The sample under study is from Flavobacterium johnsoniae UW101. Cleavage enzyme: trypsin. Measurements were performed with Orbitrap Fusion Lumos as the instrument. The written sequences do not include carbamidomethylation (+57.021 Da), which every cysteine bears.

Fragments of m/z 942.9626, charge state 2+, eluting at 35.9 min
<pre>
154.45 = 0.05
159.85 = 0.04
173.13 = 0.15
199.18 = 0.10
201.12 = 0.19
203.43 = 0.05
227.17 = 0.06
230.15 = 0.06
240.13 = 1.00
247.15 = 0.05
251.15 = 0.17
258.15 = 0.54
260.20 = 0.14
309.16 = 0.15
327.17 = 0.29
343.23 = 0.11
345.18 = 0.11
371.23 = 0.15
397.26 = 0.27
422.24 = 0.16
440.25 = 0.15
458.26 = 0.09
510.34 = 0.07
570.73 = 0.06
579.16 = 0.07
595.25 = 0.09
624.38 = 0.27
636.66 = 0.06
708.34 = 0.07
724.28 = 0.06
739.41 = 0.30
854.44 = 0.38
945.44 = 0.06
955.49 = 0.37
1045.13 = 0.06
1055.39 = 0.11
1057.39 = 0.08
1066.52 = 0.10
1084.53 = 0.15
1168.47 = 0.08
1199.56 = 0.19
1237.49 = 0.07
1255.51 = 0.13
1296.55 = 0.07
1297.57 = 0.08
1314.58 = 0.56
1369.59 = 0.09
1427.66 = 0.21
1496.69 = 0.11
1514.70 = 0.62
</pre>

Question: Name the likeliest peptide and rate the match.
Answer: GSLISLDDETN[Deamidated]DNLHLK [99%]

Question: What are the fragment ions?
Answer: 260.20 (y2 +LK), 397.26 (y3 +H), 510.34 (y4 +L), 624.38 (y5 +N), 739.41 (y6 +D), 854.44 (y7 +N[Deamidated]), 955.49 (y8 +T), 1084.53 (y9 +E), 1199.56 (y10 +D), 1314.58 (y11 +D), 1427.66 (y12 +L), 1514.70 (y13 +S), 258.15 (b3 +GSL), 371.23 (b4 +I), 458.26 (b5 +S), 1066.52 (y9-H2O), 1496.69 (y13-H2O), 240.13 (b3-H2O), 440.25 (b5-H2O), 230.15 (a3), 343.23 (a4), 173.13 (SL-CO internal), 199.18 (LI-CO internal), 201.12 (SL internal), 227.17 (LI internal), 251.15 (LH internal)